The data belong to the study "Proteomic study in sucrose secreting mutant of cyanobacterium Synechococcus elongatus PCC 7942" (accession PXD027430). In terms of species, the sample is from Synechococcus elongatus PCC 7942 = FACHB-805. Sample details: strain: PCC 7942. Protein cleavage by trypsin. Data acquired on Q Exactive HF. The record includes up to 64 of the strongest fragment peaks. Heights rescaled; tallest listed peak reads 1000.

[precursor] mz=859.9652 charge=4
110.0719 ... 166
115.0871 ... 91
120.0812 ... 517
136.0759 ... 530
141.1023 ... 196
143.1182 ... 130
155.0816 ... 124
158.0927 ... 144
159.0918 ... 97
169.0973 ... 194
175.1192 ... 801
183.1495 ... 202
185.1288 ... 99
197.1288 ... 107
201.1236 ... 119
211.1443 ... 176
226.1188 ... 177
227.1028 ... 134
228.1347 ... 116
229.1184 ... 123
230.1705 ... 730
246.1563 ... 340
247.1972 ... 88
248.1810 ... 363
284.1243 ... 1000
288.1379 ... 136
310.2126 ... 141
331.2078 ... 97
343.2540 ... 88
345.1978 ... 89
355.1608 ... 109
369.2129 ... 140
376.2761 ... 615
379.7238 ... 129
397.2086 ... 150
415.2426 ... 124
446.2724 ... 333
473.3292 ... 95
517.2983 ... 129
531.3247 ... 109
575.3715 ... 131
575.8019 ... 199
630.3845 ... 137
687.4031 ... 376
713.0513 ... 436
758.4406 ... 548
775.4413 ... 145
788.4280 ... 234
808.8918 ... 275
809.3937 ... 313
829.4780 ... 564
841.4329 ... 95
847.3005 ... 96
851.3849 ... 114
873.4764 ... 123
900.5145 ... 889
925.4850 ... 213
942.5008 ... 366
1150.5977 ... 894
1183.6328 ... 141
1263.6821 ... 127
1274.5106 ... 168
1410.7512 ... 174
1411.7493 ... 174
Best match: (tmt)-TWLGAAAPADLSSVGLGMVFLPQHGAEATIAR
Reliability: probable
Modified residues: a TMT 6/10/11-plex tag on the N-terminus
Calculated mass: 3435.8176 Da
Precursor error: +4.1 ppm
Bonds covered: 15 of 31
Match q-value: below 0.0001
Precursor neutral mass: 3435.832 Da
Order taken from the database: T1-W2, P8-D10, L11-V19, P22-Q23, G25-E27, A28-I30
Annotated peaks: 175.1192 = y1 | 246.1563 = y2 | 531.3247 = y5 | 788.4280 = y8 | 925.4850 = y9 | 1150.5977 = y11 | 575.8019 = y11++ | 1263.6821 = y12 | 1410.7512 = y13 | 517.2983 = b2 | 630.3845 = b3 | 687.4031 = b4 | 758.4406 = b5 | 829.4780 = b6 | 900.5145 = b7 | 1183.6328 = b10 | 158.0927 = y1-NH3 | 141.1023 = internal-AP-CO | 169.0973 = internal-AP | 183.1495 = internal-LP-CO | 185.1288 = internal-IA | 201.1236 = internal-LS | 211.1443 = internal-LP | 226.1188 = internal-PQ | 228.1347 = internal-GLG | 229.1184 = internal-DL | 284.1243 = internal-PAD | 288.1379 = internal-GMV | 355.1608 = internal-APAD | 397.2086 = internal-PADL | 110.0719 = immonium H | 120.0812 = immonium F | 159.0918 = immonium W | 230.1705 = tag ion | 1411.7493 = y13 iso1